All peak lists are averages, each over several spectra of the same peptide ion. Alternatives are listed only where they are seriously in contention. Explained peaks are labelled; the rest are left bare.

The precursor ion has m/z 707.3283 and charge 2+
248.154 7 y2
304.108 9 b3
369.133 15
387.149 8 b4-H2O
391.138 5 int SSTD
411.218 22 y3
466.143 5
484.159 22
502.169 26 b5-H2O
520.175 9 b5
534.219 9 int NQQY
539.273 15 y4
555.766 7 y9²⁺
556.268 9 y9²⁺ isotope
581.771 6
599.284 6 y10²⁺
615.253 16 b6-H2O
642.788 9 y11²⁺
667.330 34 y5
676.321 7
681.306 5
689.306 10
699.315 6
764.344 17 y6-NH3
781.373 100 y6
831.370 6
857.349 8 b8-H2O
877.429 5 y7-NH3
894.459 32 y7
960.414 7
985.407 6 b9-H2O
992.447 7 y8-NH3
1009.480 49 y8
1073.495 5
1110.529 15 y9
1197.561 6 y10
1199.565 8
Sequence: ESSTDINQQYTK, probability 99%
Modifications: none | Formula: C58H92N16O25 | Theoretical neutral mass: 1412.6420 Da | Matched intensity: 81% | Cleavages seen: 10 of 11 | Order taken from the database: T11-K12

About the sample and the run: Taxonomy: Zea mays. The technique used to fragment the peptides was CID.